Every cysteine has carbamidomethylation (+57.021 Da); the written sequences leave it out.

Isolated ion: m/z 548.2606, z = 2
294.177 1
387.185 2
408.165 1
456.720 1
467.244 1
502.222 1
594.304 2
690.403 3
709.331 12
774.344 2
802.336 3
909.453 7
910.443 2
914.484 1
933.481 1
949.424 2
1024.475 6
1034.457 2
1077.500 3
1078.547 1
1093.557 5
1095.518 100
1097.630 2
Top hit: ADK[Lactyl]DYHFK
Assignment confidence: fairly confident
Mods: lactylation on K3; Chemical formula: C50H70N12O16; Theoretical neutral mass: 1094.5033 Da; Cleavages seen: 5 of 7; From protein: Nucleophosmin (Npm1, Q61937); Precursor neutral mass: 1094.507 Da; Residues whose order the peaks leave open: Y5-H6, F7-K8
Fragment matches: 294.18 y2, 594.30 y4, 709.33 y5, 909.45 y6, 1024.48 y7, 387.19 b3, 502.22 b4, 802.34 b6, 774.34 a6, 1095.52 prec

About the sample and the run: Species sampled: Mus musculus. Sample details: material: kidney. The peptides result from digestion with trypsin. MS/MS acquired on timsTOF Pro. The software merged each recognised isotope cluster into one peak at charge 1.